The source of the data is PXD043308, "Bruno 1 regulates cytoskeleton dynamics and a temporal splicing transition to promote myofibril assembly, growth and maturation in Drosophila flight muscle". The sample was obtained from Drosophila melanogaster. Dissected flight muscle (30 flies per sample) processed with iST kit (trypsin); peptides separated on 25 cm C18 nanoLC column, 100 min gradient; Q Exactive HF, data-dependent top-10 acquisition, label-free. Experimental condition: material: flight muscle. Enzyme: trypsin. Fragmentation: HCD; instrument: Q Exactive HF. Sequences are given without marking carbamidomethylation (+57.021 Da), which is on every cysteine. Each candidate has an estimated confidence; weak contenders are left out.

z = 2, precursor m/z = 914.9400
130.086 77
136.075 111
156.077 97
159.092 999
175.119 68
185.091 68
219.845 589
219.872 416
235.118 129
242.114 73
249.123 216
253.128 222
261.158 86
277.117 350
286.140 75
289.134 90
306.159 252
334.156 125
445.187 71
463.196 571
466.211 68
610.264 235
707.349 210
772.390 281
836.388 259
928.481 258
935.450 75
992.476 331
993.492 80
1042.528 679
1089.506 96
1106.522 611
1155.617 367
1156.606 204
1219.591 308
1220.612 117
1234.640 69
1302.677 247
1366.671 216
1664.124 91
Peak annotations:
175.12	y1 +R
466.21	y4 +M(+15.99)GS
707.35	y6 +LQ
836.39	y7 +E
935.45	y8 +V
992.48	y9 +G
1106.52	y10 +N
1219.59	y11 +I
1366.67	y12 +F
277.12	b2 +FE
463.20	b3 +W
610.26	b4 +F
993.49	b8
772.39	y7-CH4SO
928.48	y9-CH4SO
1042.53	y10-CH4SO
1089.51	y10-NH3
1302.68	y12-CH4SO
445.19	b3-H2O
249.12	a2
261.16	int. FI
286.14	int. GVE
306.16	int. WF-CO
334.16	int. WF
159.09	immonium W
Best hit: FEWFINGVELQM(+15.99)GSR, probability 99%
PTMs: oxidation on M12; Calculated mass: 1827.8614 Da; Mass error: +2.2 ppm; Intensity explained: 71%; Backbone bonds with an ion: 10 of 14; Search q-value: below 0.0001; Species: Drosophila melanogaster; Residues whose order the peaks leave open: F1-E2, L10-Q11, M12-S14